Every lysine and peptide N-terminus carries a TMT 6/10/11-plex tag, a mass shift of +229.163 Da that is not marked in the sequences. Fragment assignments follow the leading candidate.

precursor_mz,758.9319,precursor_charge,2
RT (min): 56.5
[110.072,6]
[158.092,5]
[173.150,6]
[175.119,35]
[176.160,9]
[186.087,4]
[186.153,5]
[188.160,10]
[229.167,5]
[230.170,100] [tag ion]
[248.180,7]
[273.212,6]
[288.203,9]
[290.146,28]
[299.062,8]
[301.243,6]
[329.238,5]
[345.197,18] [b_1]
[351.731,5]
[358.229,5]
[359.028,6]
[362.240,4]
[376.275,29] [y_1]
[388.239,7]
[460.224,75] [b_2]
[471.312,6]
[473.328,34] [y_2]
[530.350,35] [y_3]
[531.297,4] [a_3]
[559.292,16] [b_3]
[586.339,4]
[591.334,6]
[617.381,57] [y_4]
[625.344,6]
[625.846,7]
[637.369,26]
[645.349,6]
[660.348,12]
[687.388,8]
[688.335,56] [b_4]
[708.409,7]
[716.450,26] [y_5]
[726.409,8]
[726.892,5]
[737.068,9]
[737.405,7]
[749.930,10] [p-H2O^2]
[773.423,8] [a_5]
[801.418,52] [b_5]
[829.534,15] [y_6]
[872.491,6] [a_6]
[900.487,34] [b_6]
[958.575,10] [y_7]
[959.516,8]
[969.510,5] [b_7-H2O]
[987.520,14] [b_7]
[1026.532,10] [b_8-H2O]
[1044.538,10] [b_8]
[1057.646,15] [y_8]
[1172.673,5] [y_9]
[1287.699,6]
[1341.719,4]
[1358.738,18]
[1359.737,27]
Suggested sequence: DDVELVSGPK
Confidence in the match: firm, 99%
Formula: C61[13C]8H115N13[15N]2O22
Calculated mass: 1515.8550 Da
Error: -3.8 ppm
Explained intensity: 64%
Bonds covered: 9 of 9
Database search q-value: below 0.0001
Protein match: Titin (TTN, A0A5F5PKC5)
Location: 5225-5234
Organism: Equus caballus
Neutral mass: 1515.849 Da
Order not fixed by the main ion series: none

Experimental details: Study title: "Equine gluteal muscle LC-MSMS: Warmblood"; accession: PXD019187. The sample was sourced from Equus caballus. Sample conditions: strain: Warmblood; material: gluteus medius muscle; mixed groups: myofibrillar myopathy and control horses in one TMT10 set; extract: RIPA buffer protein extract, tryptic peptides. Proteins were digested with trypsin. Note that the instrument was Q Exactive HF.